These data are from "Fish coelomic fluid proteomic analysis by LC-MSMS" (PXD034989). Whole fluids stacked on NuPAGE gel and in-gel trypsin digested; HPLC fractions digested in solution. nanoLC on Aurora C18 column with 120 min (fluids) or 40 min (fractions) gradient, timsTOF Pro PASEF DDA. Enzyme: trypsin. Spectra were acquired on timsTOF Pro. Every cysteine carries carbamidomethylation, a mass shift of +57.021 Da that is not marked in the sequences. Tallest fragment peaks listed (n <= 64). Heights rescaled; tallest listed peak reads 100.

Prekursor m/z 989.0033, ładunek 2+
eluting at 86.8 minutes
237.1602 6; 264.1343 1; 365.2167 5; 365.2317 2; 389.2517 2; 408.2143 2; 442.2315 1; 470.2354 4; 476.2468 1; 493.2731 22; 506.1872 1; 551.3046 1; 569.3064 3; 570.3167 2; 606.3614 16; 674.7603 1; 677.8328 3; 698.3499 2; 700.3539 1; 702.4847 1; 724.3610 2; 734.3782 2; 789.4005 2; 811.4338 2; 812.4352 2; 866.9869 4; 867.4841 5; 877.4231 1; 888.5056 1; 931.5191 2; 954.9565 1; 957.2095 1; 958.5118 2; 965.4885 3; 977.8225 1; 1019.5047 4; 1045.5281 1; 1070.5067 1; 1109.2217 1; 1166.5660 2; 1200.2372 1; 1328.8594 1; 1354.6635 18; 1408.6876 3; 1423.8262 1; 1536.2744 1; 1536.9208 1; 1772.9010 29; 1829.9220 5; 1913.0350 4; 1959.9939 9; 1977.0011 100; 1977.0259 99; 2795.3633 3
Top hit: FGPPAVELFSEGEEVTLR (prob. 0.99)
PTMs: none
Calculated mass: 1975.9891 Da
Error: +1.5 ppm
Share of listed intensity explained: 40%
Cleavages seen: 9 of 17
Source protein: Ig-like domain-containing protein (A0A8D0A392)
Precursor neutral mass: 1975.992 Da
Residues whose order the peaks leave open: P3-A5, E11-V15, T16-R18
Peak annotations: 389.2517 (y3), 470.2354 (b5), 569.3064 (b6), 698.3499 (b7), 811.4338 (b8), 958.5118 (b9), 1019.5047 (y9), 1045.5281 (b10), 1166.5660 (y10), 1408.6876 (y12), 1772.9010 (y16), 1829.9220 (y17), 1977.0011 (precursor)